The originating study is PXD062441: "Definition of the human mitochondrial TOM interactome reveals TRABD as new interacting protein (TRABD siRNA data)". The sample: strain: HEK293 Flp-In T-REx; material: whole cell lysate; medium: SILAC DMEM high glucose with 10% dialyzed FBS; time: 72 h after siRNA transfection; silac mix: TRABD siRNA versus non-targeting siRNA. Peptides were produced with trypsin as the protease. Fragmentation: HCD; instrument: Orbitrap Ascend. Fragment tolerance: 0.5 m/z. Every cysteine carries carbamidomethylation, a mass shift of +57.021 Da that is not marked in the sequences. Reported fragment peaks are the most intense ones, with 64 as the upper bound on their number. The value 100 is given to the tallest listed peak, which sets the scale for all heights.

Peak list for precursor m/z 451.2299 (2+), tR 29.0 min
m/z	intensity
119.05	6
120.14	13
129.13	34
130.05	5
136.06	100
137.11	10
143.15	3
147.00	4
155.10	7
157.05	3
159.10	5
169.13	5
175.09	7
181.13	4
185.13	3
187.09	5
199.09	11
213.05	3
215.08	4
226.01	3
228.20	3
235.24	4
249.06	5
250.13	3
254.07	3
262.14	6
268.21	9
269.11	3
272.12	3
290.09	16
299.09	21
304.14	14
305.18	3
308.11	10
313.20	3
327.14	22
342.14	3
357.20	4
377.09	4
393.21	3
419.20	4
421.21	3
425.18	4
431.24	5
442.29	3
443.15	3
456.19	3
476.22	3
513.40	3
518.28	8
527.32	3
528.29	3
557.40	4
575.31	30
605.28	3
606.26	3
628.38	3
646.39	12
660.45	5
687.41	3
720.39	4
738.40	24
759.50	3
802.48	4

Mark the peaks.
y1: 155.10
y2: 268.21
y3: 431.24
y4: 518.28
y5: 575.31
y6: 738.40
b2: 327.14
y5-H2O: 557.40
y6-H2O: 720.39
a2: 299.09
a5: 606.26

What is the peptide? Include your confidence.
{"YYGSYLK[Label:13C(6)15N(2)]": "99%"}

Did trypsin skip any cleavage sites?
It has none.